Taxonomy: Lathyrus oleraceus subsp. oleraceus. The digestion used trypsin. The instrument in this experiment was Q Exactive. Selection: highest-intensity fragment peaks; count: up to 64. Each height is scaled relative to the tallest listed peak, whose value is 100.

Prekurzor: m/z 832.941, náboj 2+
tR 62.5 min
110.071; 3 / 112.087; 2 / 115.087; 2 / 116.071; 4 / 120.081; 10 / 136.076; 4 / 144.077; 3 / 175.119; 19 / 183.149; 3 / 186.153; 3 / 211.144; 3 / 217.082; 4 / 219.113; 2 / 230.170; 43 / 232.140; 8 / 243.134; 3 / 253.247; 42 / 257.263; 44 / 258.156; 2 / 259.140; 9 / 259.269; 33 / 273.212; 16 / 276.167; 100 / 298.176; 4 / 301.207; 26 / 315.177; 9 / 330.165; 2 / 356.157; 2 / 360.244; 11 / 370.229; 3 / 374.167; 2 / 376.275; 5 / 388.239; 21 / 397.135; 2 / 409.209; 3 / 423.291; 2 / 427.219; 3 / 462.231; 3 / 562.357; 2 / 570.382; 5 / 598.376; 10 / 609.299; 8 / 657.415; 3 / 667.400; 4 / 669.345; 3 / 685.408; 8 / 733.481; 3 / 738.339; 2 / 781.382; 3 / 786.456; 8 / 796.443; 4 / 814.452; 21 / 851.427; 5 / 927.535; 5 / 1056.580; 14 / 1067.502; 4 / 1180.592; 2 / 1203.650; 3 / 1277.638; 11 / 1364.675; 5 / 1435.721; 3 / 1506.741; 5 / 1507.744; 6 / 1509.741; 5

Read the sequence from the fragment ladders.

Neutral precursor mass: 1663.867 Da, from m/z 832.941 at charge 2+.

y-ion series, C-terminus onward, starting at 19.018 (water plus a proton):
y1 175.119: +156.101 = R
y2 276.167: +101.048 = T
y? 462.231: +186.064 = possibly W, or A + D, or E + G (order not shown)
y? 609.299: +147.068 = F
y? 738.339: +129.040 = E
y? 851.427: +113.088 = L/I
y? 1067.502: +216.075 = possibly C + L/I, or D + T, or E + S (order not shown)
y? 1180.592: +113.090 = L/I
y? 1277.638: +97.046 = P
y? 1364.675: +87.037 = S
From the end of the y ladder to the whole peptide (MH+): 300.20 = A with the terminal +229.16

The b series is read from the N-terminus and starts from a proton (1.007):
b1 301.207: +300.200 = A with the terminal +229.16
b2 388.239: +87.032 = S
b4 598.376: +210.137 = possibly L/I + P (order not shown)
b5 685.408: +87.032 = S
b6 814.452: +129.044 = E
b7 927.535: +113.083 = L/I
b8 1056.580: +129.045 = E
b9 1203.650: +147.070 = F

Sequence with mass gaps: (+229.16)-ASPLSELEF{186.064}TR. L = Leu or Ile.

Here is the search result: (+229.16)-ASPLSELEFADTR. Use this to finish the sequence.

186.064: AD, 186.064 by calculation
The whole peptide comes to 1663.862 Da, against 1663.867 measured.

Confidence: confident
Peak annotations: 276.167 = y2+, 230.170 = cleaved tag, 301.207 = b1+, 814.452 = b6+, 388.239 = b2+, 175.119 = y1+, 273.212 = a1+, 1056.580 = b8+, 360.244 = a2+, 1277.638 = y11+, 598.376 = b4+, 120.081 = immonium F, 259.140 = y2-NH3+, 685.408 = b5+, 609.299 = y5+, 786.456 = a6+, 851.427 = y7+, 570.382 = a4+, 927.535 = b7+, 1364.675 = y12+, 217.082 = internal SE, 1067.502 = y9+, 298.176 = internal SPL, 667.400 = b5-H2O+, 796.443 = b6-H2O+, 183.149 = internal PL-CO, 462.231 = y4+, 243.134 = internal EL, 211.144 = internal PL, 1203.650 = b9+, 427.219 = internal PLSE, 657.415 = a5+, 669.345 = internal PLSELE, 370.229 = b2-H2O+, 112.087 = immonium R-NH3, 330.165 = internal LSE, 738.339 = y6+, 1180.592 = y10+, 219.113 = internal FA, 374.167 = y3-NH3+, 258.156 = y2-H2O+